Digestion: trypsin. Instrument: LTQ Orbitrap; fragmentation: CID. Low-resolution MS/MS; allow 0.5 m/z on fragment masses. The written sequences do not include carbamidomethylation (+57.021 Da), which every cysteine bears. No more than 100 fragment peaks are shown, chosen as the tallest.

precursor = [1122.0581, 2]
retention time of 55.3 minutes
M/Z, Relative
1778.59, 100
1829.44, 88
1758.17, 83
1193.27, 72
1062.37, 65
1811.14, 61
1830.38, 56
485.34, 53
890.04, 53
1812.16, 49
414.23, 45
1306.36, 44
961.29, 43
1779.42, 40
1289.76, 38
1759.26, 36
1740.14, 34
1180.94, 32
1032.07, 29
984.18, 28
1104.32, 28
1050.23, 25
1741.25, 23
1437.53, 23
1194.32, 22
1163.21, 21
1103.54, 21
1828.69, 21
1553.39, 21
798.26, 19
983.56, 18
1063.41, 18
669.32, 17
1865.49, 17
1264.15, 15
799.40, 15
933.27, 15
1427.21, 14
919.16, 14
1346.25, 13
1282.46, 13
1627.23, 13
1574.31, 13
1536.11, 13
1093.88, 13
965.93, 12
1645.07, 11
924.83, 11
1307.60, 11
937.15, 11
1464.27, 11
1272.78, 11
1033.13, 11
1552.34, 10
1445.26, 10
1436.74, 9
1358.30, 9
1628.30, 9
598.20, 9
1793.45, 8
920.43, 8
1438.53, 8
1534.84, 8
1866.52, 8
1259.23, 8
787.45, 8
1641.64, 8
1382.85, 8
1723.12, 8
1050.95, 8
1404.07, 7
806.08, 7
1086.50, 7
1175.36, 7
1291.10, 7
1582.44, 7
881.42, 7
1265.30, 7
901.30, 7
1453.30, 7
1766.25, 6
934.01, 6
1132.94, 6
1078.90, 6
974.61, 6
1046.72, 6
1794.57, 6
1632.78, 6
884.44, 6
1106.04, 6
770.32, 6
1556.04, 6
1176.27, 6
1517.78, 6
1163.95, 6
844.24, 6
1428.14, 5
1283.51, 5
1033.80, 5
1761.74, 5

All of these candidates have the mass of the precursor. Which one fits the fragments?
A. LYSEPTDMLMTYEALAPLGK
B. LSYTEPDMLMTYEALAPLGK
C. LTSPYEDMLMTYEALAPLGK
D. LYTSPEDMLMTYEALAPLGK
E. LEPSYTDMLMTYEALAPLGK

LYTSPEDMLMTYEALAPLGK, listed as D.

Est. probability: 0.99
Fragment annotation:
414.23  y4+
485.34  y5+
598.20  y6+
669.32  y7+
798.26  y8+
961.29  y9+
1062.37  y10+
1193.27  y11+
1306.36  y12+
1437.53  y13+
1552.34  y14+
1778.59  y16+
890.04  y16++
1865.49  y17+
933.27  y17++
806.08  b7+
937.15  b8+
1050.23  b9+
1282.46  b11+
1445.26  b12+
1574.31  b13+
1829.44  b16+
1175.36  y11-H2O+
1761.74  y16-NH3+
919.16  b8-H2O+
1032.07  b9-H2O+
1163.21  b10-H2O+
1033.13  b9-H2O+ 13C
1063.41  y10+ 13C
1194.32  y11+ 13C
1283.51  b11+ 13C
1438.53  y13+ 13C
1779.42  y16+ 13C
1830.38  b16+ 13C
1866.52  y17+ 13C